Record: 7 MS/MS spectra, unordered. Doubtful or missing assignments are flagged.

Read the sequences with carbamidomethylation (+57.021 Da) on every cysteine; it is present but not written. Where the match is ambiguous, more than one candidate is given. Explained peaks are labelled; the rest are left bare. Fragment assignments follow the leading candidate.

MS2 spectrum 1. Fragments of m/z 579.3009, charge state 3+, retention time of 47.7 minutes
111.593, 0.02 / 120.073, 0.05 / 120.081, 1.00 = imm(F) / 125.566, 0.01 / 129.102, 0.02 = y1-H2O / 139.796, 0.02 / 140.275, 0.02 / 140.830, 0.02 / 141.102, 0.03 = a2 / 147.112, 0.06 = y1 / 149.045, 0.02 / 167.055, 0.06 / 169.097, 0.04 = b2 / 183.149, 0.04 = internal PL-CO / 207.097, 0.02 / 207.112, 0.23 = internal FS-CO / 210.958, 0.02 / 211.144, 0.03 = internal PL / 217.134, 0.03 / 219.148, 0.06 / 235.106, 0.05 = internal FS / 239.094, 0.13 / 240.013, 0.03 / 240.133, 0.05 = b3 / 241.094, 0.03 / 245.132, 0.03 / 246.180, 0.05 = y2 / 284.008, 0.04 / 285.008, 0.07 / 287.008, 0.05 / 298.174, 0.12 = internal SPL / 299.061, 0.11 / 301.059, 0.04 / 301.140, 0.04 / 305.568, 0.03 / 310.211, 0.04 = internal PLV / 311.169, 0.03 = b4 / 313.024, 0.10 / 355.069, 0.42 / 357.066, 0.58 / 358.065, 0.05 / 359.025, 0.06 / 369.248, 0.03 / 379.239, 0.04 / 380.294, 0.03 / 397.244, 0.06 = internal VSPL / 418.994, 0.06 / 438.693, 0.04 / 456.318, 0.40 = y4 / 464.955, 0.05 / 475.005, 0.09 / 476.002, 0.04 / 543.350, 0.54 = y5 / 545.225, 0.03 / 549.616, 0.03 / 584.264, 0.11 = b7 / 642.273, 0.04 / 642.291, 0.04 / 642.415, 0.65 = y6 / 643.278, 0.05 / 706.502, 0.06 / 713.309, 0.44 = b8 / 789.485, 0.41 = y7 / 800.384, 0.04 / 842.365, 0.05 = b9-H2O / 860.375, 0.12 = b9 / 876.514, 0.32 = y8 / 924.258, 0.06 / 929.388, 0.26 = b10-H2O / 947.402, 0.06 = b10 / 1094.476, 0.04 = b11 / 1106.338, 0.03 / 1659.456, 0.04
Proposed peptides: {"APAASGEEFSFVSPLVK": "confident"}

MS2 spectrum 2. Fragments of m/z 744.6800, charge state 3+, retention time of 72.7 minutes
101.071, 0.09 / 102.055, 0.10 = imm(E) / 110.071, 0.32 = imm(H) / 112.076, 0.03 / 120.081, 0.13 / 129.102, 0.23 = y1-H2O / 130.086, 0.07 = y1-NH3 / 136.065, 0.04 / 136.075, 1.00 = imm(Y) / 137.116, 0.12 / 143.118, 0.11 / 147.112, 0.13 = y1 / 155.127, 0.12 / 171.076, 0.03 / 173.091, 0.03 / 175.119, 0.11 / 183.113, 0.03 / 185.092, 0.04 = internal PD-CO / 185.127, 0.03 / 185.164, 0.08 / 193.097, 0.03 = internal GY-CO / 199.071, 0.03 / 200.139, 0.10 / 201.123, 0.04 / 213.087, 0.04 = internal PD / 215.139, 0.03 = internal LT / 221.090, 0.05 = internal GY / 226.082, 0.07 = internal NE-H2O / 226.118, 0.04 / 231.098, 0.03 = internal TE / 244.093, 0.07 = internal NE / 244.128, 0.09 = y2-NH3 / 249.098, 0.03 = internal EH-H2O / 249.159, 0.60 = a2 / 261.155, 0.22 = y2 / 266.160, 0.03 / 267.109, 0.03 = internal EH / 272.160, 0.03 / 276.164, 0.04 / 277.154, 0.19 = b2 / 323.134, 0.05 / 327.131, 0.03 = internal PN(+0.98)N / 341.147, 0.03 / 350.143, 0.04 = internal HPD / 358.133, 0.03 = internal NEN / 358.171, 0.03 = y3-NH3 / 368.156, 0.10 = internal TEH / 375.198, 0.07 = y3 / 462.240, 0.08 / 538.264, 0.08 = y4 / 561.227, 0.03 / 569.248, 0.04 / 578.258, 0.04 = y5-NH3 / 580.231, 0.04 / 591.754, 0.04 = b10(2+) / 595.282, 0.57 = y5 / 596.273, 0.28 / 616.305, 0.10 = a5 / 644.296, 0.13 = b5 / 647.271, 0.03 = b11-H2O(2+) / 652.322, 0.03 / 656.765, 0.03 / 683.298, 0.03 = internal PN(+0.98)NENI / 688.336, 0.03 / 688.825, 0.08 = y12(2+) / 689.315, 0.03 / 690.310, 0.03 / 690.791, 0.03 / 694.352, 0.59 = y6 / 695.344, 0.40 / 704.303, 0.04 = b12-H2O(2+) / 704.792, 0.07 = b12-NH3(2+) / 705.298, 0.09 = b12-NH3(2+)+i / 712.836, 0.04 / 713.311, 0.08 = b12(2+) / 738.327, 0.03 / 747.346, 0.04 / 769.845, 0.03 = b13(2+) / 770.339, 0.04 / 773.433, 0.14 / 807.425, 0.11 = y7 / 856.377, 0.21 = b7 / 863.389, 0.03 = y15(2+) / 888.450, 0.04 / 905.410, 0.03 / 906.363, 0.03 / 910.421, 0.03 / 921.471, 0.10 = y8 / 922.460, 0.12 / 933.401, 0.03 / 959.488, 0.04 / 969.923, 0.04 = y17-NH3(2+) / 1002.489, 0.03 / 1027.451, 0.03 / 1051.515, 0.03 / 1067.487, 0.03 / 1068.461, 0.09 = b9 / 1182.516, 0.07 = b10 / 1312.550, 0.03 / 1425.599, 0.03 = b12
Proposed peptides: {"YLTEHPDPN(+0.98)NENIVGYNNK": "leaning", "YLTEHPDPNN(+0.98)ENIVGYNNK": "doubtful"}

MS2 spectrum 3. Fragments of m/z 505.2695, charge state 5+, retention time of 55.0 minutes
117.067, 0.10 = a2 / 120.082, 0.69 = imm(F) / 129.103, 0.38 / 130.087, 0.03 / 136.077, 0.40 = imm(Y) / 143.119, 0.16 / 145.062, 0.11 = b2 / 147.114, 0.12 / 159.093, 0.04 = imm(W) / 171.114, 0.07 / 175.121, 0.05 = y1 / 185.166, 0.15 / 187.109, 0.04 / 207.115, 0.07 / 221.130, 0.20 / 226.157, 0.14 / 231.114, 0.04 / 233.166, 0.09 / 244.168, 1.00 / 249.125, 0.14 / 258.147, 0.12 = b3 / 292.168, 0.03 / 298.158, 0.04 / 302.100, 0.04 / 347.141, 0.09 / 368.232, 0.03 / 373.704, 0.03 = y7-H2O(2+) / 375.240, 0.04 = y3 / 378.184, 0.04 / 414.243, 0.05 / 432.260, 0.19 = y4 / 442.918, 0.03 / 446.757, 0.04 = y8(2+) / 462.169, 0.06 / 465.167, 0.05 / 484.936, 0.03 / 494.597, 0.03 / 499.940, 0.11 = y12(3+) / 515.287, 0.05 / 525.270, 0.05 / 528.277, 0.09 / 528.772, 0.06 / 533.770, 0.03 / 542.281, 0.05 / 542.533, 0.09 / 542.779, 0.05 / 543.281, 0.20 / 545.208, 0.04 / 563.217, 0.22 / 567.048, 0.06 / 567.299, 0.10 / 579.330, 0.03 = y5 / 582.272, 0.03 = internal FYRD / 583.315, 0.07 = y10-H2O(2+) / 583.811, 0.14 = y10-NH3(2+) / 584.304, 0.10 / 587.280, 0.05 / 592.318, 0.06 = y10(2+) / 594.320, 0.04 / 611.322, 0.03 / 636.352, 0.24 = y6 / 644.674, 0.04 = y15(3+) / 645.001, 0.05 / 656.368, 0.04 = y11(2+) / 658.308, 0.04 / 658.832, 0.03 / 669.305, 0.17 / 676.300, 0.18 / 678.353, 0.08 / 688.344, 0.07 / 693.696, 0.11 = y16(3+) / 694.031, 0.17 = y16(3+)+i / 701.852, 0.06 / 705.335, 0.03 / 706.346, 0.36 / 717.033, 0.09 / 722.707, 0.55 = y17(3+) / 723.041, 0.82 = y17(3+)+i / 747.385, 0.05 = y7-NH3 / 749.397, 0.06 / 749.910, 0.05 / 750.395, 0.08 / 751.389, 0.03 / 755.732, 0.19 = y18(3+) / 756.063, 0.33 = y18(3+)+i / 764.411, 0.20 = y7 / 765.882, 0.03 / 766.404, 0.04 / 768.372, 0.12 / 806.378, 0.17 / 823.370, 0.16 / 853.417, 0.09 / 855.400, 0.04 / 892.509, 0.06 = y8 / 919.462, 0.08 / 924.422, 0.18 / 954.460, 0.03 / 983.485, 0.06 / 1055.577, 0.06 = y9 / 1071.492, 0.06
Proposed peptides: {"SGLVSFYRDWKQYKQGFGSIR": "confident"}

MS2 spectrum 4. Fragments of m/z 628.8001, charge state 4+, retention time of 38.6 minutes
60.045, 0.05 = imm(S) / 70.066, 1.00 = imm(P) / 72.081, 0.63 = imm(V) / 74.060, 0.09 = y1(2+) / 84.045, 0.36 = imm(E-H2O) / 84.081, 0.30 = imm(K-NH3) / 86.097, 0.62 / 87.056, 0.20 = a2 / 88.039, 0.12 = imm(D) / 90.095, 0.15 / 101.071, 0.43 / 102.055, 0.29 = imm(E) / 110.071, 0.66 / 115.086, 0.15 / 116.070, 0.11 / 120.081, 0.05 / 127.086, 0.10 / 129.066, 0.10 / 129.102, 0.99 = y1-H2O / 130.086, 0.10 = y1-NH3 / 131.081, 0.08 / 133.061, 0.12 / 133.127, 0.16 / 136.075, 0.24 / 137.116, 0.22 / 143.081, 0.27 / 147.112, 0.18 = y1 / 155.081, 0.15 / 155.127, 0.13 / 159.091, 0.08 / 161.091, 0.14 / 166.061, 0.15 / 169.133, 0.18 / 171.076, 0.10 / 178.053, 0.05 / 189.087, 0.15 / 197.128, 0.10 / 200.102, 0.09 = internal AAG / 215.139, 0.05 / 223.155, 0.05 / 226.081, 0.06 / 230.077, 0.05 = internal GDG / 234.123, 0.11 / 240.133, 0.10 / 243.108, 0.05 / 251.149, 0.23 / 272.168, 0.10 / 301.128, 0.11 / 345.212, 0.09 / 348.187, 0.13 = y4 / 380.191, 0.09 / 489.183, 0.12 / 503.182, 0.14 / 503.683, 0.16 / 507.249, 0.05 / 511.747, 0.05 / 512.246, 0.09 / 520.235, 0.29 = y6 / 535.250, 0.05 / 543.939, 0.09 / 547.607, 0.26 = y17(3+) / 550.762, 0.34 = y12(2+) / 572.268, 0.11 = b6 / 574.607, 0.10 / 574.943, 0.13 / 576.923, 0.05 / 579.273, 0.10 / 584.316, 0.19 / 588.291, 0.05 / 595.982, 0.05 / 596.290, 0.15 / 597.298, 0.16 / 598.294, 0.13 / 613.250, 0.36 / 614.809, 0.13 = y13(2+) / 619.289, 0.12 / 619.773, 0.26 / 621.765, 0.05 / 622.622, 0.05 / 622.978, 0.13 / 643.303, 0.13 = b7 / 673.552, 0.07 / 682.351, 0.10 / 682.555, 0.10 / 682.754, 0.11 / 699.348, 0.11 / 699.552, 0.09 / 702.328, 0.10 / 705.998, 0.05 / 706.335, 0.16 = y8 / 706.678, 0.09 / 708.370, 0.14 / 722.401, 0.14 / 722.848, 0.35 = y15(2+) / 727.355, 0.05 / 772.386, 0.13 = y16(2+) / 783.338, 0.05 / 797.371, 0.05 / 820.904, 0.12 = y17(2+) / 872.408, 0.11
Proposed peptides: {"GGKEEAAGDGPVSEKPPAESVGN(+0.98)GGSK": "fairly confident"}

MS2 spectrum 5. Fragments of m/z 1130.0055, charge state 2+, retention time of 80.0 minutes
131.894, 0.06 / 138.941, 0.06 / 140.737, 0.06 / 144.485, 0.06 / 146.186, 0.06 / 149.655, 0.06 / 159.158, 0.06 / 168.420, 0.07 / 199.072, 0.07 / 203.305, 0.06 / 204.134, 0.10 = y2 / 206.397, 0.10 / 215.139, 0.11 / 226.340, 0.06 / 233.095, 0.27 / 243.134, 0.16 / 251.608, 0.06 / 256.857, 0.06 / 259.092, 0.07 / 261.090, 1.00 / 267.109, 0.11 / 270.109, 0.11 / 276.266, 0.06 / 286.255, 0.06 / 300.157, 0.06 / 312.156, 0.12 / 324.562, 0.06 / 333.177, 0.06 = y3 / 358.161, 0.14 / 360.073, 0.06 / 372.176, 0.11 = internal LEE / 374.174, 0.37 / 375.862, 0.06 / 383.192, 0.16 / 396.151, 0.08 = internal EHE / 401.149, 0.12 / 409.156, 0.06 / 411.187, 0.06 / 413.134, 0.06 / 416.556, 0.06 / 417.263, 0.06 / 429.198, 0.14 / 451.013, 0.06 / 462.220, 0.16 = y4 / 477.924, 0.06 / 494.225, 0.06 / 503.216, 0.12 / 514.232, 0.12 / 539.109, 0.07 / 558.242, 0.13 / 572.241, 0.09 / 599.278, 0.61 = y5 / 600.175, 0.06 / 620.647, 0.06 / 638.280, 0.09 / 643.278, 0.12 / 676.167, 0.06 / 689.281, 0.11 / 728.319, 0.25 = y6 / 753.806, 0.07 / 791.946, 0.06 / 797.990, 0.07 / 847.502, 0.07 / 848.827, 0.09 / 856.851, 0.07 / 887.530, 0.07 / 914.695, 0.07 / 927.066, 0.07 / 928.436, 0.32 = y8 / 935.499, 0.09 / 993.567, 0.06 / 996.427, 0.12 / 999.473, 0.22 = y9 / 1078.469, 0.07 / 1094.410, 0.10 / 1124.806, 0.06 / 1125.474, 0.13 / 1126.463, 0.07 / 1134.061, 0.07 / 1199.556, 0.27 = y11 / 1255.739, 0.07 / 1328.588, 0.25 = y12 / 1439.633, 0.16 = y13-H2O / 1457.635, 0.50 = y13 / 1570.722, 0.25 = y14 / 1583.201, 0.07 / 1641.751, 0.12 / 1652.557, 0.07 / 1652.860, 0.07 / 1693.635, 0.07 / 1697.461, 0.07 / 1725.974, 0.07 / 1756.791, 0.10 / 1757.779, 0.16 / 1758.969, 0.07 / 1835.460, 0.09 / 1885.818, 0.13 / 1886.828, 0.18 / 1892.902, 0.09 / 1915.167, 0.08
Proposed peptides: {"(+43.01)-SELQTSLEEAEASLEHEEGK": "fairly confident"}

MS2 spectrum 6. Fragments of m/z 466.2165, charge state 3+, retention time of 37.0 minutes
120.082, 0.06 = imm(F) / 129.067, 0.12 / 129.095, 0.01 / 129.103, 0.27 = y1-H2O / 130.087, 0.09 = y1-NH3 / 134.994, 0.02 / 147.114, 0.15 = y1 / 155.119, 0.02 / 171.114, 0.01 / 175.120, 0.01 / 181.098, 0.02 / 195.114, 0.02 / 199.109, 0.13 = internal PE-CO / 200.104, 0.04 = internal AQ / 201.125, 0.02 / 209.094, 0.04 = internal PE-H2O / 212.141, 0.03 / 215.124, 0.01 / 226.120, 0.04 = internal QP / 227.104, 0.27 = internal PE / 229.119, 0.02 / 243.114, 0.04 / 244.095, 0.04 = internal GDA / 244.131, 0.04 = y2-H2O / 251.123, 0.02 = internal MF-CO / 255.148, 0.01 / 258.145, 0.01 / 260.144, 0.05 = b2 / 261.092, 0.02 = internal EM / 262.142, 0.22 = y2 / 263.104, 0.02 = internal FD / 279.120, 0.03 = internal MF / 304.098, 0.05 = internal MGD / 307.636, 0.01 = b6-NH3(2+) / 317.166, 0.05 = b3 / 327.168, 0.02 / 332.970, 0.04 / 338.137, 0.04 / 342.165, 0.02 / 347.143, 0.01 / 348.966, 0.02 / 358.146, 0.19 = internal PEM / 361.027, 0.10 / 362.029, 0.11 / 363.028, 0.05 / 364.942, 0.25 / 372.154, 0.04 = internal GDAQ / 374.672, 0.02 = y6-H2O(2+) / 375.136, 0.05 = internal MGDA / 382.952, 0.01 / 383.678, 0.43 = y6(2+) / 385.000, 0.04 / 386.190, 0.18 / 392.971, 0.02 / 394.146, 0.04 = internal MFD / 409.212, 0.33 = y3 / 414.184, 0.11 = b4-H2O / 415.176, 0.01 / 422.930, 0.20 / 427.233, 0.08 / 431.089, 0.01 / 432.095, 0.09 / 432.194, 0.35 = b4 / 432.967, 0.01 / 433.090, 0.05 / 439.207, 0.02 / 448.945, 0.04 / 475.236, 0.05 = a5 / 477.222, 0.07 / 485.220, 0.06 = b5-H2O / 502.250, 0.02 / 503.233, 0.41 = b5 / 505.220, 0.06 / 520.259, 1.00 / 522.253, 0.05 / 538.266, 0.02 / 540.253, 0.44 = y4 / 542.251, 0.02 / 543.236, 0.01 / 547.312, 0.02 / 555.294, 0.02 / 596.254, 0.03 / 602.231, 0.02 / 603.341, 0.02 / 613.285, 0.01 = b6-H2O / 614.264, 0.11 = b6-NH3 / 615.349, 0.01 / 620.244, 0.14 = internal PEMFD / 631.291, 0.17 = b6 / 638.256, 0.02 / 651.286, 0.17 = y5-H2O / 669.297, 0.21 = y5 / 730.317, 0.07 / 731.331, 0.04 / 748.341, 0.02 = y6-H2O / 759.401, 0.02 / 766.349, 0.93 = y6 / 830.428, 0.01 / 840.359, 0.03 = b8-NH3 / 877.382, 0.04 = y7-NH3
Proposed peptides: {"KMGDAQPEMFDK": "confident"}

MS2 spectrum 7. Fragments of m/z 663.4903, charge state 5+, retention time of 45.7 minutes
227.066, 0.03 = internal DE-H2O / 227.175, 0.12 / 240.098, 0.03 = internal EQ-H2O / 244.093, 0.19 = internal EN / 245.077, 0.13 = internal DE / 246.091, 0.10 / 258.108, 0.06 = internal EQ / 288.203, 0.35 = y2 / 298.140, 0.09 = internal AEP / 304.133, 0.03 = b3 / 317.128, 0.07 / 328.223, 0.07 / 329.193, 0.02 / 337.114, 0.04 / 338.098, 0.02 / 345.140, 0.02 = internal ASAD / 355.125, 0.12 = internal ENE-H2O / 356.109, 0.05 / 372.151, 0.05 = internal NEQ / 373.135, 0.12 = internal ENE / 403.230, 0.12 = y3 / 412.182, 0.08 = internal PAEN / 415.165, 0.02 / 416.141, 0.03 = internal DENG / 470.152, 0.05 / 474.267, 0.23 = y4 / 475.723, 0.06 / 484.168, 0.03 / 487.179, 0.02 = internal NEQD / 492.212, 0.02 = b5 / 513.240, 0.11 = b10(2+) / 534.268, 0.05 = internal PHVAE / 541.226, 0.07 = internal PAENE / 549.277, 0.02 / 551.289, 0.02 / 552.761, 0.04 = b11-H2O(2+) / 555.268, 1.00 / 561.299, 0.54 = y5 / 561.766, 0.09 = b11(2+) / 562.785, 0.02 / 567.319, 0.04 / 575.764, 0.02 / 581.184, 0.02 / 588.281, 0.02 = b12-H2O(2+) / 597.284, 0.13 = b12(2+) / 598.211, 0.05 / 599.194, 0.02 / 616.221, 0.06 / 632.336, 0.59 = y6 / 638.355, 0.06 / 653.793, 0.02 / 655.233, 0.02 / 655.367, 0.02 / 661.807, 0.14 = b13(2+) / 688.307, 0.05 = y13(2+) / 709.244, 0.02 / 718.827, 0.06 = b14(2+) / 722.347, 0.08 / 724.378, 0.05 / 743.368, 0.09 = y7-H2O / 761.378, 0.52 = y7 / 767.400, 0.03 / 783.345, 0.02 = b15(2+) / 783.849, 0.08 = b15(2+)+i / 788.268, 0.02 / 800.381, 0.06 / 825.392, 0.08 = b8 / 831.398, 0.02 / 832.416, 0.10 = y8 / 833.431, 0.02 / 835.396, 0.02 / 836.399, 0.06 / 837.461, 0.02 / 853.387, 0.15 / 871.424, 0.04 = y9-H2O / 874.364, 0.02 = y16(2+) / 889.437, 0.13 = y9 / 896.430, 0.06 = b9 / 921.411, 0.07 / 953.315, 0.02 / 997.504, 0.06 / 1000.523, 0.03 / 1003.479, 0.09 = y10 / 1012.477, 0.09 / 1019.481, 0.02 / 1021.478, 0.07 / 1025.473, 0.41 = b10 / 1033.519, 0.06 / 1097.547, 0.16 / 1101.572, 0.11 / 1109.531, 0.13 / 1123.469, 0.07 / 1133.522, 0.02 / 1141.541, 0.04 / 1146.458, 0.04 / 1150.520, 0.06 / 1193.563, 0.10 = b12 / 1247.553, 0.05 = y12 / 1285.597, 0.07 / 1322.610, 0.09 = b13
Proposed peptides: {"TAMSTPHVAEPAENEQDEQDENGAEASADLR isolated at M+1": "fairly confident"}

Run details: The sample under study is from Homo sapiens. Digestion enzyme: trypsin. For these spectra the fragmentation method was HCD.